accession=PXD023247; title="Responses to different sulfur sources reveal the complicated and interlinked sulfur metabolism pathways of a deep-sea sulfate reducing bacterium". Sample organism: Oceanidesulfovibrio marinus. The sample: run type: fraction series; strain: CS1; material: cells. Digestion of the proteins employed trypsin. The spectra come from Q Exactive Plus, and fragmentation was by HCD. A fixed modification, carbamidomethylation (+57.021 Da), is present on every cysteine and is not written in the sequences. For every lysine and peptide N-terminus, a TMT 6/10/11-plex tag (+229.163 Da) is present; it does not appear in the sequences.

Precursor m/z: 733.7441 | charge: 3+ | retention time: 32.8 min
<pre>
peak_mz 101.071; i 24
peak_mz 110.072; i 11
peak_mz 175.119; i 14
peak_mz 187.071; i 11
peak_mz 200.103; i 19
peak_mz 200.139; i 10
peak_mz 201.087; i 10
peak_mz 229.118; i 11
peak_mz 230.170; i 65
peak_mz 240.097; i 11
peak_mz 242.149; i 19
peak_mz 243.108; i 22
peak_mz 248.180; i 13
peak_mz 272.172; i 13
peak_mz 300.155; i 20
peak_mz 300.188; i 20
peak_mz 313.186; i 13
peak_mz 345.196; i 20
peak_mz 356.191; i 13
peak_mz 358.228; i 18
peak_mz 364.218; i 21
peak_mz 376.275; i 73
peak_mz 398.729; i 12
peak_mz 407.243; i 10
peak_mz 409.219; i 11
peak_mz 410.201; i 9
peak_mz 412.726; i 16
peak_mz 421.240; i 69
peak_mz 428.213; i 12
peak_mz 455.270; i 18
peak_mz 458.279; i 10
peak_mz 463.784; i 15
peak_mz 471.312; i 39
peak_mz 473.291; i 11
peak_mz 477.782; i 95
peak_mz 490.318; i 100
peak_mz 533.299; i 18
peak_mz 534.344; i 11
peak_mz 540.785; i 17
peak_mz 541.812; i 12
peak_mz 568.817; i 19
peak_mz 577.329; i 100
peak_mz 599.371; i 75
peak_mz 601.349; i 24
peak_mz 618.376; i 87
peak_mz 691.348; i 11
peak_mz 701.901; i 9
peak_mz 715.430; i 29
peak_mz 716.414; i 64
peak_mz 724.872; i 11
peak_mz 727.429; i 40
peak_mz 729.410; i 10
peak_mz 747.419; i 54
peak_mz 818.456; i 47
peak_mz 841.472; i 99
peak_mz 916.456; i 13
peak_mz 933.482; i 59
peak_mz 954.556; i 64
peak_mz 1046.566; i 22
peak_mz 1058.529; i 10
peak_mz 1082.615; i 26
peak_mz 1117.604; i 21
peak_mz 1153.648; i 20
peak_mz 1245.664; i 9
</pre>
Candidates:
1. QLQQNIQALDAEQNK | near certain, 99%
Modified residues: only the fixed ones
Chemical formula: C88[13C]8H161N25[15N]2O31
Calculated monoisotopic mass: 2198.2061 Da
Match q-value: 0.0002
Observed mass: 2198.210 Da
Peak identities:
376.275 → y1
490.318 → y2
618.376 → y3
747.419 → y4
818.456 → y5
933.482 → y6
1046.566 → y7
1117.604 → y8
1245.664 → y9
358.228 → b1
471.312 → b2
599.371 → b3
727.429 → b4
841.472 → b5
954.556 → b6
1082.615 → b7
1153.648 → b8
473.291 → y2-NH3
601.349 → y3-NH3
729.410 → y4-H2O
916.456 → y6-NH3
187.071 → int. DA
200.103 → int. QA
201.087 → int. AE
229.118 → int. LD
242.149 → int. LQ
243.108 → int. QN
300.155 → int. ALD
313.186 → int. IQA
356.191 → int. QNI
428.213 → int. QALD
101.071 → imm Q
230.170 → tag ion